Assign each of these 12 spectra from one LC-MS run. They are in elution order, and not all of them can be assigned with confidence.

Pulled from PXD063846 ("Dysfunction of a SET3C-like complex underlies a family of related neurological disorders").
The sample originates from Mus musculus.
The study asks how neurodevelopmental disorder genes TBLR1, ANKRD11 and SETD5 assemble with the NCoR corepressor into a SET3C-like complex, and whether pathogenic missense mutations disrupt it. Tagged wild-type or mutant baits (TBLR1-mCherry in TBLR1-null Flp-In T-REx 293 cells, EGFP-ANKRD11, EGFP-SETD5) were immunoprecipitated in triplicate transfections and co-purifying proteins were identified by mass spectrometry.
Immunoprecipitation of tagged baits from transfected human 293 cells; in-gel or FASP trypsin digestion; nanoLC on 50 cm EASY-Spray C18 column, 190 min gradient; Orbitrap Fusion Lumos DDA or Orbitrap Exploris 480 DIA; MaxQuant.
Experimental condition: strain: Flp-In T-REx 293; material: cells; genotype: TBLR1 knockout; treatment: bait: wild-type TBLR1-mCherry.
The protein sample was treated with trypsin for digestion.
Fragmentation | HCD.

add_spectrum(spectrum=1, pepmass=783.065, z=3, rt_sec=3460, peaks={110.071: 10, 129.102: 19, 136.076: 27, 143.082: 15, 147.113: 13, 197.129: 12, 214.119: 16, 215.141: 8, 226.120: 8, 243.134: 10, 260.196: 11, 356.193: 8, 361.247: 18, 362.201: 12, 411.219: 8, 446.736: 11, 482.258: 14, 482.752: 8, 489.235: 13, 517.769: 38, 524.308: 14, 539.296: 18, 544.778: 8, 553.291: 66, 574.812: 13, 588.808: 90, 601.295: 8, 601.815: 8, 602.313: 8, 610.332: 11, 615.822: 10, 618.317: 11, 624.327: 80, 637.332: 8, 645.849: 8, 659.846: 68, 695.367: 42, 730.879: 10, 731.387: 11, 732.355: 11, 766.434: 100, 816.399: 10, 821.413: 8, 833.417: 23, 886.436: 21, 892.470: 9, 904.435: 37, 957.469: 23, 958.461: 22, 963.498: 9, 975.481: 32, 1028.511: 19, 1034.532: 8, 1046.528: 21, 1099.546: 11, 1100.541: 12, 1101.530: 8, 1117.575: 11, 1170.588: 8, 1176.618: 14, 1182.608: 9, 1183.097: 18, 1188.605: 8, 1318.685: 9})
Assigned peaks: no ion series assigned
Possible peptides: unassigned

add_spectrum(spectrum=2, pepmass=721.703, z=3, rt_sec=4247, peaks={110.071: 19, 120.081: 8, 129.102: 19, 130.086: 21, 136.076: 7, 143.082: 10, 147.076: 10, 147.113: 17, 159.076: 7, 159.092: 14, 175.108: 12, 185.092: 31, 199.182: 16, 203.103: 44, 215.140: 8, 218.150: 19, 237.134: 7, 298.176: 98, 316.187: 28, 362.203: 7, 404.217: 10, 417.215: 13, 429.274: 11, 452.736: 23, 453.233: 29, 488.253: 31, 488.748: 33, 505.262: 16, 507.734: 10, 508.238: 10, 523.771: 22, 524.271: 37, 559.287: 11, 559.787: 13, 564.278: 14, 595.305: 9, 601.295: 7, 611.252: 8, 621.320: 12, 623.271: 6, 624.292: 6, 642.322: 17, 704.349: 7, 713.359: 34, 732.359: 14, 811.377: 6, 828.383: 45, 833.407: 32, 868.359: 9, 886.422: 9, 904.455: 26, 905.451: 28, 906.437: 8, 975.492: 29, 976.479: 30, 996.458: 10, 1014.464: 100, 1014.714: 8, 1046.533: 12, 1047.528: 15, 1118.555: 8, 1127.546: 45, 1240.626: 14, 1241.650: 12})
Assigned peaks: [(110.071, "immonium H"), (129.102, "y1-H2O+"), (130.086, "y1-NH3+"), (147.113, "y1+"), (218.150, "y2+"), (362.203, "y4+"), (417.215, "b8++"), (452.736, "b9++"), (488.253, "b10++"), (523.771, "b11++"), (559.287, "b12++"), (559.787, "b12++ 13C"), (601.295, "y6-NH3+"), (621.320, "b14-H2O++"), (732.359, "y7+"), (833.407, "y8+"), (886.422, "y9-H2O+"), (904.455, "b9+"), (905.451, "b9+ 13C"), (975.492, "b10+"), (1046.533, "b11+"), (1047.528, "b11+ 13C"), (1241.650, "b14-H2O+")]
Possible peptides:
  (+42.01)-LAQQHAAAAAAAAAATNQQGSAK	35%

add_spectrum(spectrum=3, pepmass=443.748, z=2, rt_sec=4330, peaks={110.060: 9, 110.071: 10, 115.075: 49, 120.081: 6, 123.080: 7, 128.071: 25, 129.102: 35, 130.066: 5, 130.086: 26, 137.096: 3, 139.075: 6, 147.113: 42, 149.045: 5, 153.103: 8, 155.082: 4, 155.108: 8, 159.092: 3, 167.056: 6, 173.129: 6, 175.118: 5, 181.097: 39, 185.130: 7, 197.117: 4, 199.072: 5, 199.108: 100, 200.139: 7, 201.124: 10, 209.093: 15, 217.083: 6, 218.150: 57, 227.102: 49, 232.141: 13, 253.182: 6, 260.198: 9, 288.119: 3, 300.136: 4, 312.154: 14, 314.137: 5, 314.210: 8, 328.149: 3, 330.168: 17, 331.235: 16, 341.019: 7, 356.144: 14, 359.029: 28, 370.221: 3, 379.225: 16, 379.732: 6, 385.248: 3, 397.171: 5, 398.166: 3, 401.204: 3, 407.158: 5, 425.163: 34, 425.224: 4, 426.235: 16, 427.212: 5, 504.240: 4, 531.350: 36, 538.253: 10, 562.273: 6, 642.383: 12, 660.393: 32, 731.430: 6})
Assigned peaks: [(128.071, "a1+"), (129.102, "y1-H2O+"), (130.086, "y1-NH3+"), (147.113, "y1+"), (185.130, "internal IA"), (199.072, "internal ES-H2O"), (199.108, "a2+"), (200.139, "y2-H2O+"), (201.124, "y2-NH3+"), (209.093, "b2-H2O+"), (217.083, "internal ES"), (218.150, "y2+"), (227.102, "b2+"), (288.119, "internal AES"), (312.154, "internal ESL-H2O"), (314.210, "y3-NH3+"), (328.149, "a3+"), (330.168, "internal ESL"), (331.235, "y3+"), (356.144, "b3+"), (401.204, "internal AESL"), (425.163, "b4-H2O+"), (531.350, "y5+"), (538.253, "b5-H2O+"), (642.383, "y6-H2O+"), (660.393, "y6+"), (731.430, "y7+")]
Possible peptides:
  (+26.02)-EAESLIAK	90%
Protein match: T-complex protein 1 subunit beta (Cct2, P80314)

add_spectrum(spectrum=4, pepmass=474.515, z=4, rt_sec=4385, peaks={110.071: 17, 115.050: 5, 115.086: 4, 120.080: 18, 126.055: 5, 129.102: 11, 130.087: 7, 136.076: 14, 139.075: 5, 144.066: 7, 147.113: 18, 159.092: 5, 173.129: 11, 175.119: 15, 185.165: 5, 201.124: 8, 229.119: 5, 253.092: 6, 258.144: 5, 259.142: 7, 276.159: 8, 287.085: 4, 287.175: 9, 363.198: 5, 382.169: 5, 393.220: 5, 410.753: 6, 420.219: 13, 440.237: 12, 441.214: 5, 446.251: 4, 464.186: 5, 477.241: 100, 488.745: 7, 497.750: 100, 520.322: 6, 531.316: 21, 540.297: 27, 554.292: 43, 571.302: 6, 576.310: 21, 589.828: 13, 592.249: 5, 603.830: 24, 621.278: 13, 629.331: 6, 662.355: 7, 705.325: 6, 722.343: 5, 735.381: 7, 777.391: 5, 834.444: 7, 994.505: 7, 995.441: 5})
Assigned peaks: [(110.071, "immonium H"), (115.050, "internal GG"), (175.119, "y1+"), (201.124, "internal DI-CO"), (229.119, "internal DI"), (253.092, "internal HD"), (258.144, "a2+"), (259.142, "y2-NH3+"), (363.198, "y3+"), (420.219, "y4+"), (440.237, "b7++"), (477.241, "y5+"), (488.745, "b8-H2O++"), (497.750, "b8++"), (554.292, "b9++"), (576.310, "y6+"), (603.830, "b10++"), (629.331, "b5+")]
Possible peptides:
  (+57.02)-LDKSQIHDIVLVGGSTR	40%
  LDK(+57.02)SQIHDIVLVGGSTR	20%
  LDKSQIH(+57.02)DIVLVGGSTR	10%
The fragments leave the site open.

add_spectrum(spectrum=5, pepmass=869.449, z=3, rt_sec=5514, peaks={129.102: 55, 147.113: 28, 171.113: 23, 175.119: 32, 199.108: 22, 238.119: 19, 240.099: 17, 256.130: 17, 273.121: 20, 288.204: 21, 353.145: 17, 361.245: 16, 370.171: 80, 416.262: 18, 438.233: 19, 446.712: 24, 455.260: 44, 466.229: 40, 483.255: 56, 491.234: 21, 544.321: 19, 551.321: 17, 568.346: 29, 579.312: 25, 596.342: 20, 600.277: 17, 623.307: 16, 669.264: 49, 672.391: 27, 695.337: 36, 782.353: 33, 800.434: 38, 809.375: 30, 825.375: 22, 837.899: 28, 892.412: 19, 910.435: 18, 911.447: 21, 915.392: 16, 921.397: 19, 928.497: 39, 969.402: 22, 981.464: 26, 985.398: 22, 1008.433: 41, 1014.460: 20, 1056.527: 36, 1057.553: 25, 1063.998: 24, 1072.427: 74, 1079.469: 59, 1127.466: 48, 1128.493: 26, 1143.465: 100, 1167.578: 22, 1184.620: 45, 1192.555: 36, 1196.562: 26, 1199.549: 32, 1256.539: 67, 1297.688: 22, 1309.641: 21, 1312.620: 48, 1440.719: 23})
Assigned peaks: no ion series assigned
Possible peptides: no peptide assigned

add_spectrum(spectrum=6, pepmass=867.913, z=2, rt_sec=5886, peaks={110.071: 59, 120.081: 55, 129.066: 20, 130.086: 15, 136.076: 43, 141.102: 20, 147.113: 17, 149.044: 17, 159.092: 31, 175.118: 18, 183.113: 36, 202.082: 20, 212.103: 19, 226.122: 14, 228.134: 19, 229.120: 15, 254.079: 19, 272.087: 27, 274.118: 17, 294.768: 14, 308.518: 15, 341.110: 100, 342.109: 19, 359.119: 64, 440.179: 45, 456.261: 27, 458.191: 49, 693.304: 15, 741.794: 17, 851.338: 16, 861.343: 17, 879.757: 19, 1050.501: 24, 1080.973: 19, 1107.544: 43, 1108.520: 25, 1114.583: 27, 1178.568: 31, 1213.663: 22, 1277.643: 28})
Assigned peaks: [(129.066, "a1+"), (130.086, "y1-NH3+"), (147.113, "y1+"), (228.134, "internal VAG"), (254.079, "b2-H2O+"), (272.087, "b2+"), (341.110, "b3-H2O+"), (359.119, "b3+"), (440.179, "b4-H2O+"), (458.191, "b4+"), (1050.501, "y10+"), (1107.544, "y11+"), (1178.568, "y12+"), (1277.643, "y13+")]
Possible peptides:
  (+42.01)-NDSVVAGGGAIEM(+15.99)ELSK	40%

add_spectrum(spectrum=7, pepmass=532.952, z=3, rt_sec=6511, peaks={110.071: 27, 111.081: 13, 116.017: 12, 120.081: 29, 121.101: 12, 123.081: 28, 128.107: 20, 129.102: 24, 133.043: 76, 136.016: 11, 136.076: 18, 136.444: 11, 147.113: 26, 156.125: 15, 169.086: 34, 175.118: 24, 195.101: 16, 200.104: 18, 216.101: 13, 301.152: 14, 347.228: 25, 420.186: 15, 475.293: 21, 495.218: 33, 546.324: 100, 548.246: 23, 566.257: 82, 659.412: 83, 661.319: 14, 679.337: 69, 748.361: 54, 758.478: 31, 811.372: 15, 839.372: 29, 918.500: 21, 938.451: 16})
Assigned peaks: [(110.071, "immonium H"), (129.102, "y1-H2O+"), (133.043, "immonium C(cam)"), (147.113, "y1+"), (200.104, "internal AQ"), (301.152, "internal AQT"), (347.228, "y3+"), (420.186, "b7++"), (475.293, "y4+"), (495.218, "b4+"), (546.324, "y5+"), (548.246, "b5-H2O+"), (566.257, "b5+"), (659.412, "y6+"), (661.319, "b6-H2O+"), (679.337, "b6+"), (758.478, "y7+"), (811.372, "a7+"), (839.372, "b7+"), (918.500, "y8+"), (938.451, "b8+")]
Possible peptides:
  (+42.01)-SLHDALC(+57.02)VLAQTVK	85%
Protein match: T-complex protein 1 subunit beta (Cct2, P80314)

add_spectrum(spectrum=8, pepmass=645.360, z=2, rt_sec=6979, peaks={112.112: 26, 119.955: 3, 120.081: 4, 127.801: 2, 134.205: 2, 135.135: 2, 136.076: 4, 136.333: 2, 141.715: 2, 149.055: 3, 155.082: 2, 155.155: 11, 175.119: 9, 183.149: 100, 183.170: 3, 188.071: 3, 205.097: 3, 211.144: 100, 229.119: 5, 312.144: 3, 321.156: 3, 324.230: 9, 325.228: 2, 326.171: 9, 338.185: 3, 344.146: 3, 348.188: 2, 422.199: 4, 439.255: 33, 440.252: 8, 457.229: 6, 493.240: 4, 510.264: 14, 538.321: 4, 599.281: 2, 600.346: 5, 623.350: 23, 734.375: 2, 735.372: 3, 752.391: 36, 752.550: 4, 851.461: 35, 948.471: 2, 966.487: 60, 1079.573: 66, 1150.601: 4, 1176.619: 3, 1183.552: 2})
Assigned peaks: [(112.112, "a1+"), (136.076, "immonium Y"), (175.119, "y1+"), (183.149, "a2+"), (211.144, "b2+"), (229.119, "internal LD"), (321.156, "y2-NH3+"), (324.230, "b3+"), (338.185, "y2+"), (344.146, "internal DVE"), (422.199, "y3-NH3+"), (439.255, "b4+"), (457.229, "internal LDVE"), (493.240, "y4-NH3+"), (510.264, "y4+"), (538.321, "b5+"), (623.350, "y5+"), (734.375, "y6-H2O+"), (735.372, "y6-NH3+"), (752.391, "y6+"), (851.461, "y7+"), (948.471, "y8-H2O+"), (966.487, "y8+"), (1079.573, "y9+"), (1150.601, "y10+")]
Possible peptides:
  (+26.02)-LALDVEIATYR	85%

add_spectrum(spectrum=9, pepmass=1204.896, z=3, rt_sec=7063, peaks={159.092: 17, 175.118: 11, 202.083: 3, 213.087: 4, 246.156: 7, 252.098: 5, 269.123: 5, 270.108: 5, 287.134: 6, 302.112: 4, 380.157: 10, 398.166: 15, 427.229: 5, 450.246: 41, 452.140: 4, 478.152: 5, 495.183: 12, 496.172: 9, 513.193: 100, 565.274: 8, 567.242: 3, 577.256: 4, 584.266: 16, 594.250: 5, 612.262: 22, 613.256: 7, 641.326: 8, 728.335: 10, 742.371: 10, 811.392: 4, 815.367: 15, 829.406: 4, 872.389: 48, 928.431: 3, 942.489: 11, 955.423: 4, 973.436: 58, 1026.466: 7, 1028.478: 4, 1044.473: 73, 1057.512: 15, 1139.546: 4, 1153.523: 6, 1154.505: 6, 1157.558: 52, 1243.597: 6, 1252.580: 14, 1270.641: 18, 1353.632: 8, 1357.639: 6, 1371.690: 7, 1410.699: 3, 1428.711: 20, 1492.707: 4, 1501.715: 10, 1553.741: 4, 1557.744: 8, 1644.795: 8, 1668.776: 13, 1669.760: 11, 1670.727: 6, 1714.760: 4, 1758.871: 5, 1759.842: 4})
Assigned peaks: [(159.092, "immonium W"), (175.118, "y1+"), (202.083, "internal SN"), (213.087, "b2+"), (246.156, "y2+"), (252.098, "b3-H2O+"), (270.108, "b3+"), (302.112, "internal DW"), (380.157, "b4-H2O+"), (398.166, "b4+"), (427.229, "internal PSNK"), (450.246, "y4+"), (495.183, "b5-H2O+"), (496.172, "b5-NH3+"), (513.193, "b5+"), (565.274, "y5+"), (577.256, "b11++"), (584.266, "a6+"), (594.250, "b6-H2O+"), (612.262, "b6+"), (641.326, "internal PSNKDV"), (728.335, "y6+"), (815.367, "y7+"), (872.389, "y8+"), (955.423, "y9-H2O+"), (973.436, "y9+"), (1026.466, "y10-H2O+"), (1044.473, "y10+"), (1139.546, "y11-H2O+"), (1157.558, "y11+"), (1252.580, "b12+"), (1270.641, "y12+"), (1353.632, "b13+"), (1371.690, "y13+"), (1410.699, "y14-H2O+"), (1428.711, "y14+"), (1492.707, "y28-NH3++"), (1553.741, "b15+"), (1557.744, "y15+"), (1644.795, "y16+"), (1668.776, "b16+")]
Possible peptides:
  (+26.02)-EGGQDVPSNKDVTSLDWNSEGTLLATGSYDGFAR	70%

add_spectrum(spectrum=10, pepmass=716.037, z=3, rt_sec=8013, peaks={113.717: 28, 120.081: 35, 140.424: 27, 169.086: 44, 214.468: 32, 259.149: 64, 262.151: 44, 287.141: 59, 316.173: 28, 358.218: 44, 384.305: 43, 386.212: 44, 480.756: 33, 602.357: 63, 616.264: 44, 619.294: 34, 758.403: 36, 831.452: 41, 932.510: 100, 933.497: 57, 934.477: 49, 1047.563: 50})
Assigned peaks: [(259.149, "a2+"), (287.141, "b2+"), (358.218, "a3+"), (386.212, "b3+"), (616.264, "b5+"), (831.452, "y8+"), (932.510, "y9+")]
Possible peptides:
  (+42.01)-MLVDDIGDVTITNDGATILK	40%

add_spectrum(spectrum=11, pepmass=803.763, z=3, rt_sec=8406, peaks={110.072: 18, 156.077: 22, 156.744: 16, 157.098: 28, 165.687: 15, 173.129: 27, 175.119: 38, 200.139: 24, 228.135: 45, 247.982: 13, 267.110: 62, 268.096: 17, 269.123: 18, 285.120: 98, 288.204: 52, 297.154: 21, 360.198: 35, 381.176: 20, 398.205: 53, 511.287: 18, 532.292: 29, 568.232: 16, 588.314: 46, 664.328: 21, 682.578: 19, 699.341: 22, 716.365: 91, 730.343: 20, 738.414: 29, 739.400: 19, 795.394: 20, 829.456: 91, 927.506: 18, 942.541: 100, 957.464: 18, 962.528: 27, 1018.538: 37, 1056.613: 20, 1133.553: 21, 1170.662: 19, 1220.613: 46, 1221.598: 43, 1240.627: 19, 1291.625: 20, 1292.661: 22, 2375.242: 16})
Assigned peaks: [(175.119, "y1+"), (200.139, "internal LN-CO"), (228.135, "internal LN"), (267.110, "b2-H2O+"), (268.096, "b2-NH3+"), (285.120, "b2+"), (360.198, "y3+"), (381.176, "b3-NH3+"), (398.205, "b3+"), (511.287, "b4+"), (588.314, "y5+"), (699.341, "y6-NH3+"), (716.365, "y6+"), (738.414, "b6+"), (829.456, "y7+"), (942.541, "y8+"), (1240.627, "b11+")]
Possible peptides:
  (+42.01)-NQILNLTTDNANILLQIDNAR	80%

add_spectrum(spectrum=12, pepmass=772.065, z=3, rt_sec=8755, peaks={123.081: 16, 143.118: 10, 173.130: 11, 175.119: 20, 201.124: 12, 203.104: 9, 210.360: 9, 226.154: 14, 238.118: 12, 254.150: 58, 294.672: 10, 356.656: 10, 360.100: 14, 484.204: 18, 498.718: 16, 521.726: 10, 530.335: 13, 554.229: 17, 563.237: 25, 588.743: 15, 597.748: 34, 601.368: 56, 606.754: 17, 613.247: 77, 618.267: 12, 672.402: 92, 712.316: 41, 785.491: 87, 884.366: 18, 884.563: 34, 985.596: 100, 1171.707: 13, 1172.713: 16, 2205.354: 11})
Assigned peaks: [(173.130, "internal VT-CO"), (175.119, "y1+"), (201.124, "internal VT"), (203.104, "internal TT"), (226.154, "a2+"), (254.150, "b2+"), (484.204, "b4+"), (530.335, "y4+"), (601.368, "y5+"), (613.247, "b5+"), (672.402, "y6+"), (712.316, "b6+"), (785.491, "y7+"), (884.366, "b8+"), (884.563, "y8+"), (1171.707, "y11+"), (1172.713, "y11+ 13C")]
Possible peptides:
  (+26.02)-VQDDEVGDGTTSVTVLAAELLR	90%
Protein match: T-complex protein 1 subunit beta (Cct2, P80314)